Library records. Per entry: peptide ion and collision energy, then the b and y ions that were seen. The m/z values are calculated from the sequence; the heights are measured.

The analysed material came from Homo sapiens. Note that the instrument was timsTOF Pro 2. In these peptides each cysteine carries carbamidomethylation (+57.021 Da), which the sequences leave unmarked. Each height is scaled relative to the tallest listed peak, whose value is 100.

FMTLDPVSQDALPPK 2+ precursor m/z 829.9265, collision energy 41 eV
279.116,"100" = b2
341.218,"62" = y3
380.164,"39" = b3
525.340,"49" = y5
768.425,"20" = y7
954.525,"66" = y9
1051.578,"88" = y10
1166.605,"44" = y11
1279.689,"38" = y12
1318.635,"16" = b12

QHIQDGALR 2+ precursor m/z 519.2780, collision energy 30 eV
379.209,"45" = b3
416.262,"63" = y4
507.267,"27" = b4
531.289,"46" = y5
622.294,"20" = b5
659.347,"92" = y6
750.353,"23" = b7
772.431,"100" = y7
863.437,"18" = b8

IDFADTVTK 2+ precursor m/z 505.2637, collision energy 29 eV
248.160,"35" = y2
347.229,"27" = y3
376.187,"21" = b3
448.277,"55" = y4
563.304,"26" = y5
634.341,"58" = y6
663.298,"25" = b6
781.409,"100" = y7
896.436,"53" = y8

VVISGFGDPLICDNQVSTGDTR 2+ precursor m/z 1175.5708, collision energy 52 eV
549.263,"78" = y5
603.350,"39" = b6
636.295,"59" = y6
660.372,"28" = b7
735.363,"100" = y7
775.398,"57" = b8
863.422,"45" = y8
977.465,"30" = y9
985.535,"61" = b10
1092.492,"27" = y10
1098.619,"61" = b11
1252.522,"33" = y11
1258.650,"64" = b12
1365.606,"22" = y12
1373.677,"55" = b13

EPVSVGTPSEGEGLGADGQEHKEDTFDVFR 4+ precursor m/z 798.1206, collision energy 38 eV
413.203,"33" = b4
421.256,"56" = y3
512.271,"21" = b5
569.293,"62" = b6
647.315,"60" = y10^2+
670.341,"59" = b7
683.351,"45" = y5
784.399,"35" = y6
804.376,"88" = y13^2+
854.425,"25" = b9
861.890,"43" = y14^2+
897.408,"38" = y15^2+
899.426,"35" = y7
925.919,"100" = y16^2+
982.461,"31" = y17^2+
983.468,"40" = b10
1010.972,"33" = y18^2+
1028.468,"28" = y8
1040.490,"29" = b11
1075.493,"39" = y19^2+
1104.004,"57" = y20^2+
1156.563,"35" = y9
1168.525,"43" = y21^2+
1169.532,"40" = b12
1212.041,"36" = y22^2+
1226.554,"31" = b13
1260.567,"3" = y23^2+
1467.696,"22" = b16

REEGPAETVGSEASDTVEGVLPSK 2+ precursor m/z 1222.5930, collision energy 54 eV
331.198,"99" = y3
444.282,"90" = y4
600.372,"100" = y6
769.348,"43" = b7
1026.485,"44" = b10

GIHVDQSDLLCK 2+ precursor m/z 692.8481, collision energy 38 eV
307.143,"78" = y2
308.172,"57" = b3
407.240,"55" = b4
420.228,"65" = y3
522.267,"98" = b5
533.312,"100" = y4
648.339,"79" = y5
735.371,"81" = y6
737.358,"80" = b7
852.385,"41" = b8
863.429,"33" = y7
965.469,"48" = b9
978.456,"25" = y8
1077.525,"95" = y9
1078.553,"73" = b10

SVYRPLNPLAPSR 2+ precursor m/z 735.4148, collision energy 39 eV
350.171,"83" = b3
506.272,"100" = b4
640.378,"30" = y6
754.421,"67" = y7
830.452,"84" = b7
964.557,"71" = y9
1111.626,"65" = b10

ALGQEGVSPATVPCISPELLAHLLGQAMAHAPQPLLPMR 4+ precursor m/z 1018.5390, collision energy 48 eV
370.208,"100" = b4
499.251,"76" = b5
655.341,"57" = b7
726.433,"25" = y6
951.544,"50" = y8
991.035,"95" = y18^2+
1022.582,"59" = y9

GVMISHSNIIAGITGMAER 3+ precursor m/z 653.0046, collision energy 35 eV
288.138,"28" = b3
375.199,"80" = y3
413.697,"72" = b8^2+
506.239,"56" = y4
563.261,"94" = y5
625.313,"83" = b6
664.308,"100" = y6
697.877,"30" = b14^2+
712.345,"73" = b7
735.380,"50" = y14^2+
777.392,"5" = y7
778.896,"21" = y15^2+
826.388,"50" = b8
827.426,"24" = b17^2+
834.414,"74" = y8
835.438,"65" = y16^2+
900.958,"69" = y17^2+
905.451,"52" = y9
939.472,"48" = b9
1018.535,"54" = y10
1052.556,"47" = b10
1123.593,"42" = b11
1180.614,"55" = b12

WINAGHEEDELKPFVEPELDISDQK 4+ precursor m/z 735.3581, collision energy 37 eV
300.171,"45" = b2
477.230,"42" = y4
590.314,"76" = y5
679.331,"41" = b6
705.341,"100" = y6
818.425,"31" = y7
947.468,"39" = y8
947.952,"42" = b16^2+
1044.521,"47" = y9
1061.000,"17" = b18^2+
1173.563,"11" = y10

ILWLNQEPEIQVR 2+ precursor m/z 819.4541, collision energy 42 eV
227.175,"4" = b2
402.246,"82" = y3
413.255,"54" = b3
515.330,"36" = y4
526.339,"63" = b4
644.373,"20" = y5
741.425,"100" = y6
768.440,"45" = b6
870.468,"67" = y7
897.483,"9" = b7
994.536,"24" = b8
998.527,"36" = y8
1112.569,"60" = y9
1123.578,"22" = b9
1225.654,"31" = y10
1411.733,"40" = y11
1524.817,"32" = y12